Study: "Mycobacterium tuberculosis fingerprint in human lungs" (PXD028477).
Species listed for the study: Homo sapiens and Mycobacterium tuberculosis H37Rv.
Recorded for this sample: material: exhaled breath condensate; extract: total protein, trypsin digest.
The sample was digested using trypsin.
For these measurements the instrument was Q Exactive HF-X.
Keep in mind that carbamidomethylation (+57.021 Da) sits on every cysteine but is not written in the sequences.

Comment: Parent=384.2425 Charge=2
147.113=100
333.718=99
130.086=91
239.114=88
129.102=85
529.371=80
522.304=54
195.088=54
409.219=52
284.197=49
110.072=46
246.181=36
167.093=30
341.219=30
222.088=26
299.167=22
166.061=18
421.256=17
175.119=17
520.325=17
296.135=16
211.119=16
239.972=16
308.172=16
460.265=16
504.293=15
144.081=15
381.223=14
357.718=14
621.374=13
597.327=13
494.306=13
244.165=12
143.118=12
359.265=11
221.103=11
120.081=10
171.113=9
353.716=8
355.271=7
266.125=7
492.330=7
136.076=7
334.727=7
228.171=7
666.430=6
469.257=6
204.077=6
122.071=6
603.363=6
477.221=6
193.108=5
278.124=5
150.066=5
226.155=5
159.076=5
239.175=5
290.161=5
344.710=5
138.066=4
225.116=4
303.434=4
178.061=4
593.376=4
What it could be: {"THGLLVK": "99%"}
Formula: C35H62N10O9
Theoretical neutral mass: 766.4701 Da
Precursor mass error: +0.4 ppm
Cleavages seen: 6 of 6
From protein: Alpha-2-macroglobulin (A2M, P01023)
Taxon: Homo sapiens
Neutral mass: 766.470 Da
Marked peaks:
147.113=100 [y1]
333.718=99 [y6++]
130.086=91 [y1-NH3]
239.114=88 [b2]
129.102=85 [y1-H2O]
529.371=80 [y5]
522.304=54 [b5]
195.088=54 [HG internal]
409.219=52 [b4]
284.197=49 [GLL internal]
110.072=46 [H immonium]
246.181=36 [y2]
167.093=30 [HG-CO internal]
341.219=30 [unassigned]
222.088=26 [unassigned]
299.167=22 [unassigned]
166.061=18 [unassigned]
421.256=17 [HGLL internal]
175.119=17 [unassigned]
520.325=17 [unassigned]
296.135=16 [b3]
211.119=16 [a2]
239.972=16 [unassigned]
308.172=16 [HGL internal]
460.265=16 [unassigned]
504.293=15 [b5-H2O]
144.081=15 [unassigned]
381.223=14 [a4]
357.718=14 [unassigned]
621.374=13 [b6]
597.327=13 [unassigned]
494.306=13 [a5]
244.165=12 [unassigned]
143.118=12 [GL-CO internal]
359.265=11 [y3]
221.103=11 [b2-H2O]
120.081=10 [unassigned]
171.113=9 [GL internal]
353.716=8 [unassigned]
355.271=7 [unassigned]
266.125=7 [unassigned]
492.330=7 [unassigned]
136.076=7 [unassigned]
334.727=7 [unassigned]
228.171=7 [y2-H2O]
666.430=6 [y6]
469.257=6 [unassigned]
204.077=6 [unassigned]
122.071=6 [unassigned]
603.363=6 [b6-H2O]
477.221=6 [unassigned]
193.108=5 [unassigned]
278.124=5 [b3-H2O]
150.066=5 [unassigned]
226.155=5 [unassigned]
159.076=5 [unassigned]
239.175=5 [unassigned]
290.161=5 [unassigned]
344.710=5 [unassigned]
138.066=4 [unassigned]
225.116=4 [unassigned]
303.434=4 [unassigned]
178.061=4 [unassigned]
593.376=4 [a6]